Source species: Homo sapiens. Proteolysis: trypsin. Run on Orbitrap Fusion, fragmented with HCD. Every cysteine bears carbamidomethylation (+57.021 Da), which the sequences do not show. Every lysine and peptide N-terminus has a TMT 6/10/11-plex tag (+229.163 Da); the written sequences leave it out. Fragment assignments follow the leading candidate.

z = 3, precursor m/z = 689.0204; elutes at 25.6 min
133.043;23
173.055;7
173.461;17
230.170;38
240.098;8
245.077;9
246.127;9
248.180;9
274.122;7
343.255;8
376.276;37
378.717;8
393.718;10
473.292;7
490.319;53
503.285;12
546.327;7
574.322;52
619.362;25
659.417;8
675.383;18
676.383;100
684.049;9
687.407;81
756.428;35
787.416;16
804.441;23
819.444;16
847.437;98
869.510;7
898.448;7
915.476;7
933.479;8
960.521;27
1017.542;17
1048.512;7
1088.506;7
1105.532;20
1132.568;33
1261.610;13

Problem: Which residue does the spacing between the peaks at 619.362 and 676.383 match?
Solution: The residue matching the gap of 57.021 is glycine (G), residue mass 57.021.

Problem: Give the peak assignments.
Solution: 676.38 [y4+], 847.44 [b5+], 687.41 [b4+], 490.32 [y2+], 574.32 [b3+], 230.17 [intact tag], 376.28 [y1+], 1132.57 [b8+], 960.52 [b6+], 619.36 [y3+], 133.04 [immonium C(cam)], 804.44 [y5+], 1105.53 [y8+], 1017.54 [b7+], 819.44 [a5+], 787.42 [y5-NH3+], 1261.61 [b9+], 503.29 [b2+], 393.72 [y5-H2O++], 246.13 [int LC-CO], 245.08 [int DE], 933.48 [y6+], 343.26 [b1+], 173.06 [int GD], 1088.51 [y8-NH3+], 546.33 [a3+], 473.29 [y2-NH3+], 1048.51 [y7+], 915.48 [y6-H2O+], 274.12 [int LC]

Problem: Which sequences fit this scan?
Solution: LCALCIGDEQGENK
Confidence in the match: very high